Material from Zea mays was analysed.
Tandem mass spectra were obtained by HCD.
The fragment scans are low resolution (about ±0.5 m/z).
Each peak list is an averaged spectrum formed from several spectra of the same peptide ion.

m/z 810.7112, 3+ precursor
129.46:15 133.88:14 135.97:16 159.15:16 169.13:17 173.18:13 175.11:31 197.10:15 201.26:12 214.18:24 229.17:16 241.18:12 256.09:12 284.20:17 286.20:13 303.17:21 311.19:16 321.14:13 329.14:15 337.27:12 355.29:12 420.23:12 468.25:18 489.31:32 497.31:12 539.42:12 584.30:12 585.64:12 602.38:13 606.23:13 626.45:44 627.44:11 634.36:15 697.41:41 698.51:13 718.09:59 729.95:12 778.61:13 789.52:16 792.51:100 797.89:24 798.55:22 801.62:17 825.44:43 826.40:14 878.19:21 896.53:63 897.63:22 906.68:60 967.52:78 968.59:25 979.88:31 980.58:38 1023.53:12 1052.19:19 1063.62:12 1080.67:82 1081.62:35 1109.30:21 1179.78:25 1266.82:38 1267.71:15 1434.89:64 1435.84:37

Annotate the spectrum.
175.11: y1 +R, 303.17: y2 +Q, 489.31: y3 +W, 697.41: y5 +AH, 825.44: y6 +Q, 896.53: y7 +A, 967.52: y8 +A, 1080.67: y9 +L, 1179.78: y10 +V, 1266.82: y11 +S, 1434.89: y13 +PA, 718.09: y13++, 797.89: y14++ +C(+57.02), 878.19: y15++ +C(+57.02), 906.68: y16++ +G, 979.88: y17++ +F, 1023.53: y18++ +S, 1052.19: y19++ +G, 1109.30: y20++ +N, 214.18: b2 +VN, 286.20: y2-NH3, 1063.62: y9-NH3, 197.10: b2-NH3, 311.19: b3-NH3, 626.45: y4 or b12++, 159.15: immonium W, 698.51: y5 isotope, 826.40: y6 isotope, 897.63: y7 isotope, 968.59: y8 isotope, 1081.62: y9 isotope, 1267.71: y11 isotope, 1435.84: y13 isotope

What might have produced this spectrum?
VNNGSFGC(+57.02)C(+57.02)PASVLAAQAHWQR
Match probability: 99%

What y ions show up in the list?
y1, y2, y3, y5, y6, y7, y8, y9, y10, y11, y13, y14, y15, y16, y17, y18, y19 and y20.

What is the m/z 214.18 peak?
mz=214.18; ion=b2; description=the first 2 residues (VN), charge 1+

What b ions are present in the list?
b2.